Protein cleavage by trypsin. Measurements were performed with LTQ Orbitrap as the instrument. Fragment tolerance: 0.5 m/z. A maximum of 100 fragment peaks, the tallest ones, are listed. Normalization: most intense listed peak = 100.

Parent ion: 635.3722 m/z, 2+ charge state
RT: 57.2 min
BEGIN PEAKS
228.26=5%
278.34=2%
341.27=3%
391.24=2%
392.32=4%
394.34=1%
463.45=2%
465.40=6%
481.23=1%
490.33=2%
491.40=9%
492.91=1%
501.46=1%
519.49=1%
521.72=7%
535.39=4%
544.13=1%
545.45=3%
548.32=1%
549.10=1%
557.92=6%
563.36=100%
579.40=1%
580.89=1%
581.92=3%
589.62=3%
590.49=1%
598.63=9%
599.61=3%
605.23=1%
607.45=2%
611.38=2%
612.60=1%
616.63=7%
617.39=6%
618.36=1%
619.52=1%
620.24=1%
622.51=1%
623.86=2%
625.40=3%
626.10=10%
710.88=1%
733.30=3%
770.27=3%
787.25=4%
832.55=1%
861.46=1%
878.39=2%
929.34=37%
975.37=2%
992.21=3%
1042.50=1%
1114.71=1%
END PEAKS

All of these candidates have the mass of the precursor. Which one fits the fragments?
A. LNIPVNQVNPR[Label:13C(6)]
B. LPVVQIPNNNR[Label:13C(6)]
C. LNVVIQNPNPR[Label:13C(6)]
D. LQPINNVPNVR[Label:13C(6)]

The answer is LNIPVNQVNPR[Label:13C(6)], option A.

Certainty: high, 99%
Annotation:
929.34	y8+
626.10	precursor-H2O++
491.40	y4+
465.40	y8++
228.26	b2+
392.32	y3+
733.30	y6+
341.27	b3+
878.39	b8+